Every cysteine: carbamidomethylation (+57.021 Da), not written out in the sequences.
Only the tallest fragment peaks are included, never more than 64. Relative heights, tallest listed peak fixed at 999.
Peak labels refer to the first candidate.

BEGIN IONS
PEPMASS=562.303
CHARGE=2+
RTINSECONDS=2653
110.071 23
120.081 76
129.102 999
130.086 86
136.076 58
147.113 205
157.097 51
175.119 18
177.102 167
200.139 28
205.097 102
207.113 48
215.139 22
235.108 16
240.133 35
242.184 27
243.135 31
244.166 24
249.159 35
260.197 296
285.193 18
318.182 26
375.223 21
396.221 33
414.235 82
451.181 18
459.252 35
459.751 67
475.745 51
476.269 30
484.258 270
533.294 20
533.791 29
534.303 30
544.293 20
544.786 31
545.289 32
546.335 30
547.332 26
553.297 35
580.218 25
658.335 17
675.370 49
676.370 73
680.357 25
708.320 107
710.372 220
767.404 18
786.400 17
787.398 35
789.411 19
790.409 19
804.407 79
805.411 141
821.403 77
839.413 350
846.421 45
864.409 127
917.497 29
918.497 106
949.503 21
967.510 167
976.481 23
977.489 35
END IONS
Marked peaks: 147.113 -> y1 +K; 260.197 -> y2 +L; 375.223 -> y3 +D; 476.269 -> y4 +T; 710.372 -> y6 +FS; 839.413 -> y7 +E; 967.510 -> y8 +K; 484.258 -> y8++; 533.791 -> y9++ +V; 157.097 -> b2 +GV; 285.193 -> b3 +K; 414.235 -> b4 +E; 864.409 -> b8; 977.489 -> b9 +L; 130.086 -> y1-NH3; 242.184 -> y2-H2O; 545.289 -> y5-H2O; 821.403 -> y7-H2O; 949.503 -> y8-H2O; 475.745 -> y8-NH3++; 396.221 -> b4-H2O; 129.102 -> a2; 553.297 -> precursor-H2O++; 207.113 -> int FS-CO; 235.108 -> int FS; 451.181 -> int FSTD; 120.081 -> F immonium
Candidate: GVKEFSTDLK - confident, 99%
Chemical formula: C50H82N12O17 | Calculated monoisotopic mass: 1122.5921 Da | Explained intensity: 67% | Bonds covered: 8 of 9 | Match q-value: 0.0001 | Residues the ladder does not order: F5-S6

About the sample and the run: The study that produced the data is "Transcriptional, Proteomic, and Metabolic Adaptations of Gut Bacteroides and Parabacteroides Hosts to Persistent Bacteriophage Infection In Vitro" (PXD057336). The digestion used trypsin. The peptide ions were fragmented by HCD; the mass spectrometer was Orbitrap Exploris 480.